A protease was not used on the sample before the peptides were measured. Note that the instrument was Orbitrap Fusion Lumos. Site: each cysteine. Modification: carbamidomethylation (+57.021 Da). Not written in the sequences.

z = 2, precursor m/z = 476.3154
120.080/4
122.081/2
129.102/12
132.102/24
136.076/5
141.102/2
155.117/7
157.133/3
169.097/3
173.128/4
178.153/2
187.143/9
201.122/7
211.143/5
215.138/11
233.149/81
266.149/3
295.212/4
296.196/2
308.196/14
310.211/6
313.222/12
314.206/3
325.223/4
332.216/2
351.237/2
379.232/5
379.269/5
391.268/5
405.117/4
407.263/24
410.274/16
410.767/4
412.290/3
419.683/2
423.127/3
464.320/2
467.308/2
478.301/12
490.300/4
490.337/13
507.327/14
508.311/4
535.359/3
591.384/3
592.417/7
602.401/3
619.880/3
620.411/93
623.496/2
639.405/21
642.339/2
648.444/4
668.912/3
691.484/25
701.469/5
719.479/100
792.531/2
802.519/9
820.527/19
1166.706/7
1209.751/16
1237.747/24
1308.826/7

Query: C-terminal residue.
Leucine or isoleucine, symbol L/I.

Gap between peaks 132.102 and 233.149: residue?
Spacing 101.047 -> threonine (T), residue mass 101.048.

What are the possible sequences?
KLAPPLVTL (0.99)

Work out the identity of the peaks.
719.479 [b7+], 620.411 [b6+], 233.149 [y2+], 691.484 [a7+], 407.263 [int(PPLV)], 132.102 [y1+], 639.405 [y6+], 820.527 [b8+], 410.274 [b4+], 507.327 [b5+], 308.196 [int(PPL)], 313.222 [b3+], 215.138 [y2-H2O+], 802.519 [b8-H2O+], 201.122 [int(VT)], 592.417 [a6+], 310.211 [int(PLV)], 211.143 [int(PL)], 379.232 [int(LAPP)], 701.469 [b7-H2O+], 508.311 [int(PPLVT)], 295.212 [b3-H2O+], 490.300 [b5-NH3+], 410.767 [b8++], 173.128 [int(VT-CO)], 314.206 [y3-H2O+], 266.149 [int(APP)], 169.097 [int(AP)], 602.401 [b6-H2O+], 467.308 [prec-H2O++], 296.196 [b3-NH3+], 141.102 [int(AP-CO)], 351.237 [b7-H2O++], 792.531 [a8+], 332.216 [y3+]

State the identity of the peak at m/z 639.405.
You are looking at y6+ at m/z 639.405, which corresponds to the last 6 residues (PPLVTL), charge 1+.

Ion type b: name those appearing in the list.
b3, b4, b5, b6, b7 and b8.

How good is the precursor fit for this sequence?
Referenced to the computed m/z of 476.3155, the error is -0.2 ppm.

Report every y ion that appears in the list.
y1, y2, y3 and y6.